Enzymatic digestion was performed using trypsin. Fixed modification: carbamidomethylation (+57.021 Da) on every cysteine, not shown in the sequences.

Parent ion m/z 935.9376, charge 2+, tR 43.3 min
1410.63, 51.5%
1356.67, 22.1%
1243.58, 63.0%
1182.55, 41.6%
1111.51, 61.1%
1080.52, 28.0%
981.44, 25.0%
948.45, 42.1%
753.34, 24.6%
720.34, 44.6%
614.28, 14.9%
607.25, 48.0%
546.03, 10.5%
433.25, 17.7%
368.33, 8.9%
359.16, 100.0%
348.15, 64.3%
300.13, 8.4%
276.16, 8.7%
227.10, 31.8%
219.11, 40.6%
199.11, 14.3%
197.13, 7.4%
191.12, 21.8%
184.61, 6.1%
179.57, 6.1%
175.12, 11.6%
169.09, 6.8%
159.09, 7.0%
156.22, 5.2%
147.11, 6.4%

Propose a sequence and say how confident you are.
FAEINNAYEVLSDEEK
Confidence in the match: 99%
Other contenders: n/a

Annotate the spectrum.
147.11 (y1); 276.16 (y2); 607.25 (y5); 720.34 (y6); 948.45 (y8); 1111.51 (y9); 1182.55 (y10); 1410.63 (y12); 219.11 (b2); 348.15 (b3); 191.12 (a2); 300.13 (internal-NNA)

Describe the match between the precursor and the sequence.
Calculated m/z: 935.9389; error: -1.4 ppm.

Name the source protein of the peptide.
DnaJ protein ERDJ3B (ERDJ3B, Q9LZK5), residues 68 to 83.

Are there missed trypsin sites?
Zero.

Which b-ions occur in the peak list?
b2 and b3.